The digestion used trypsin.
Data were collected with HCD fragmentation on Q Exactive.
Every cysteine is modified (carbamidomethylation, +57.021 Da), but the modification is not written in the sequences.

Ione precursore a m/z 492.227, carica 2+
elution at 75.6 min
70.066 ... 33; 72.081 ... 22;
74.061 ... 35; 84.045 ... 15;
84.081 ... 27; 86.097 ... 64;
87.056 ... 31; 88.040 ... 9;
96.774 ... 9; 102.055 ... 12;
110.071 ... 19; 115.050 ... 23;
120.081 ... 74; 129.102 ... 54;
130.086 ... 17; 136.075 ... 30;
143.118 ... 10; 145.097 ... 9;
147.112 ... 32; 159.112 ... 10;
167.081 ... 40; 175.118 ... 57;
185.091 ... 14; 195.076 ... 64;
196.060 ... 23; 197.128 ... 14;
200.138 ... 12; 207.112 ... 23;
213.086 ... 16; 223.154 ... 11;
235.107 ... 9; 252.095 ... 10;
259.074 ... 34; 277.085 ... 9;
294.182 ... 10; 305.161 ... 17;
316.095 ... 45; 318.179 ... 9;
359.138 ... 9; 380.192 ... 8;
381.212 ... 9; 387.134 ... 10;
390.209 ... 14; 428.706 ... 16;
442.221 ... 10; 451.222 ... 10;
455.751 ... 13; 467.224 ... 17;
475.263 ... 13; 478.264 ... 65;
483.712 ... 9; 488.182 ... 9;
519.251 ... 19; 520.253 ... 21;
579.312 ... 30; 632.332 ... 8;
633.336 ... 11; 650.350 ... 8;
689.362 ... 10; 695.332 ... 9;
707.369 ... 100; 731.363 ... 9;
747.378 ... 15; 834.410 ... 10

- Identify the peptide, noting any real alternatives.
  EM(+15.99)GATPSFK (99%)

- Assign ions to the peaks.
  147.112 y1 +K, 294.182 y2 +F, 381.212 y3 +S, 478.264 y4 +P, 579.312 y5 +T, 650.350 y6 +A, 707.369 y7 +G, 277.085 b2 +EM(+15.99), 129.102 y1-H2O, 130.086 y1-NH3, 632.332 y6-H2O, 689.362 y7-H2O, 213.086 b2-CH4SO, 259.074 b2-H2O, 316.095 b3-H2O, 387.134 b4-H2O, 488.182 b5-H2O, 102.055 a1, 483.712 p-NH3++, 70.066 imm(P), 74.061 imm(T), 84.045 imm(E-H2O), 84.081 imm(K-NH3), 120.081 imm(F)

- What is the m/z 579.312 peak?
  It is y5 at m/z 579.312: the last 5 residues (TPSFK), charge 1+.

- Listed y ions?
  y1, y2, y3, y4, y5, y6 and y7.

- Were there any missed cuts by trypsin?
  It has none.

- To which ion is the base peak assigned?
  Identity of m/z 707.369: y7 - the last 7 residues (GATPSFK), charge 1+.